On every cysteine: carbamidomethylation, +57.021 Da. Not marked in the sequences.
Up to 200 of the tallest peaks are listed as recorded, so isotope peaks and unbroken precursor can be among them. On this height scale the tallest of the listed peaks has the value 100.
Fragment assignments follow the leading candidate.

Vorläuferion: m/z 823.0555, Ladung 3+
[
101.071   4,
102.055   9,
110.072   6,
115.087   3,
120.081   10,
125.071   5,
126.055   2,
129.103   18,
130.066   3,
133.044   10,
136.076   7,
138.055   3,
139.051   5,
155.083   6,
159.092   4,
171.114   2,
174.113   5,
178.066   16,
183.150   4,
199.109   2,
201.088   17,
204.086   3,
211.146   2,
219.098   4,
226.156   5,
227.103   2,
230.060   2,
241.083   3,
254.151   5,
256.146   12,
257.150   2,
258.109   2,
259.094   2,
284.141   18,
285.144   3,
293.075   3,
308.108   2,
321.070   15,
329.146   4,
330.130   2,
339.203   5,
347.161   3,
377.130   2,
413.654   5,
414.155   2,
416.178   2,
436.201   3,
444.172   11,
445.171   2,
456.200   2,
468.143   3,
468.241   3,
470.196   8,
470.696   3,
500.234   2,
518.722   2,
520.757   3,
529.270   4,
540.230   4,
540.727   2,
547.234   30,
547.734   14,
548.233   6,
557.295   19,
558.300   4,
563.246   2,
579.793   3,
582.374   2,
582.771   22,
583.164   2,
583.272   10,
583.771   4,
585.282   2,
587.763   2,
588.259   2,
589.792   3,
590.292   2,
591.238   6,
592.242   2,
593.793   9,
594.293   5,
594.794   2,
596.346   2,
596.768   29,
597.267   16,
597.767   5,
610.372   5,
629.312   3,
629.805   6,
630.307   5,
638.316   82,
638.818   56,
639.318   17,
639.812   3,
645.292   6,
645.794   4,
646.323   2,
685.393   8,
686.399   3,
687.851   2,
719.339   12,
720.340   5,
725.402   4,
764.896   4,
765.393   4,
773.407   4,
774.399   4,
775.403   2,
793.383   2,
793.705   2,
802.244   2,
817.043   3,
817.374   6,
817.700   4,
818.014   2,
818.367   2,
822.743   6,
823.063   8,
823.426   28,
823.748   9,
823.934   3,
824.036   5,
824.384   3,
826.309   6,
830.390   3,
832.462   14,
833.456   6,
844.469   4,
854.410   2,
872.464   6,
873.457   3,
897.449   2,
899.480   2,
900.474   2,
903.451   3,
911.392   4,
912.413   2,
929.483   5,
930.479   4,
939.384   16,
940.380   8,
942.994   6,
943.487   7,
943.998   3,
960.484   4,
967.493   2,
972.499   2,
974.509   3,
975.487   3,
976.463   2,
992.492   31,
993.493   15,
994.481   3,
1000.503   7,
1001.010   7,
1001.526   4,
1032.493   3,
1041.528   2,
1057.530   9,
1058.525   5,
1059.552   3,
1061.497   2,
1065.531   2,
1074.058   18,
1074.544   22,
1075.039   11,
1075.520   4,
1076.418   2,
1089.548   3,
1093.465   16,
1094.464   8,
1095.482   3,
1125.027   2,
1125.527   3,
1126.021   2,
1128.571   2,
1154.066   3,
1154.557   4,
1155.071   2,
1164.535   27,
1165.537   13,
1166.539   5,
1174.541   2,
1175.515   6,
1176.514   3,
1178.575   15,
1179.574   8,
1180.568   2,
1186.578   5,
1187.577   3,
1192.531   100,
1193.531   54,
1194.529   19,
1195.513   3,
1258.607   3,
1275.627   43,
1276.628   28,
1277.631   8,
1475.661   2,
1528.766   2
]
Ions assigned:
m/z 219.10: y2 +EA
m/z 347.16: y3 +Q
m/z 557.30: y5 +PL
m/z 685.39: y6 +K
m/z 832.46: y7 +F
m/z 992.49: y8 +C
m/z 1178.58: y9 +W
m/z 589.79: y9^2
m/z 1275.63: y10 +P
m/z 638.32: y10^2
m/z 687.85: y11^2 +V
m/z 1528.77: y13 +PG
m/z 764.90: y13^2
m/z 899.48: y15^2 +RI
m/z 942.99: y16^2 +S
m/z 1000.50: y17^2 +D
m/z 1074.06: y18^2 +F
m/z 1154.07: y19^2 +C
m/z 321.07: b2 +CC
m/z 468.14: b3 +F
m/z 583.16: b4 +D
m/z 826.31: b6 +SR
m/z 413.65: b6^2
m/z 939.38: b7 +I
m/z 470.20: b7^2
m/z 518.72: b8^2 +P
m/z 1093.47: b9 +G
m/z 547.23: b9^2
m/z 1192.53: b10 +V
m/z 596.77: b10^2
m/z 645.29: b11^2 +P
m/z 1475.66: b12 +W
m/z 1125.03: b18^2
m/z 201.09: y2-H2O
m/z 329.15: y3-H2O
m/z 330.13: y3-NH3
m/z 1258.61: y10-NH3
m/z 629.31: y10-H2O^2
m/z 629.81: y10-NH3^2
m/z 1065.53: y18-NH3^2
m/z 1076.42: b9-NH3
m/z 1175.52: b10-NH3
m/z 587.76: b10-H2O^2
m/z 133.04: a1
m/z 293.08: a2
m/z 911.39: a7
m/z 1164.54: a10
m/z 817.04: p-H2O^3
m/z 817.37: p-NH3^3
m/z 155.08: int PG
m/z 183.15: int IP-CO
m/z 211.15: int IP
m/z 226.16: int KP
m/z 254.15: int PGV
m/z 256.15: int PW-CO
m/z 258.11: int QE
m/z 284.14: int PW
m/z 308.11: int CF
m/z 339.20: int PLQ
m/z 436.20: int CFK
m/z 444.17: int PWC
m/z 591.24: int PWCF
m/z 719.34: int PWCFK
m/z 101.07: imm. Q
m/z 102.06: imm. E
m/z 120.08: imm. F
m/z 159.09: imm. W
m/z 257.15: int PW-CO+i
m/z 285.14: int PW+i
m/z 414.16: b6^2+i
m/z 445.17: int PWC+i
m/z 470.70: b7^2+i
m/z 547.73: b9^2+i
m/z 548.23: b9^2+2i
m/z 558.30: y5+i
m/z 588.26: b10-H2O^2+i
m/z 590.29: y9^2+i
m/z 592.24: int PWCF+i
m/z 597.27: b10^2+i
m/z 597.77: b10^2+2i
m/z 630.31: y10-NH3^2+i
m/z 638.82: y10^2+i
m/z 639.32: y10^2+2i
m/z 645.79: b11^2+i
m/z 686.40: y6+i
m/z 720.34: int PWCFK+i
m/z 765.39: y13^2+i
m/z 940.38: b7+i
m/z 993.49: y8+i
m/z 1001.01: y17^2+i
m/z 1094.46: b9+i
m/z 1125.53: b18^2+i
m/z 1126.02: b18^2+2i
m/z 1165.54: a10+i
m/z 1166.54: a10+2i
m/z 1176.51: b10-NH3+i
m/z 1179.57: y9+i
m/z 1180.57: y9+2i
m/z 1193.53: b10+i
m/z 1194.53: b10+2i
m/z 1276.63: y10+i
m/z 1277.63: y10+2i
Suggested sequence: CCFDSRIPGVPWCFKPLQEA [high]
Mods: only the fixed ones
Molecular formula: C110H163N29O30S3
Backbone bonds with an ion: 17 of 19
Protein match: Trefoil factor 3 (TFF3, Q07654)
Observed mass: 2466.145 Da

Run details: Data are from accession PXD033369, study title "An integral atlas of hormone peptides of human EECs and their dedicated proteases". Biological source: Homo sapiens. Sample conditions: genotype: wild type. Sample preparation did not include digestion with a protease. For these measurements the instrument was Orbitrap Exploris 480.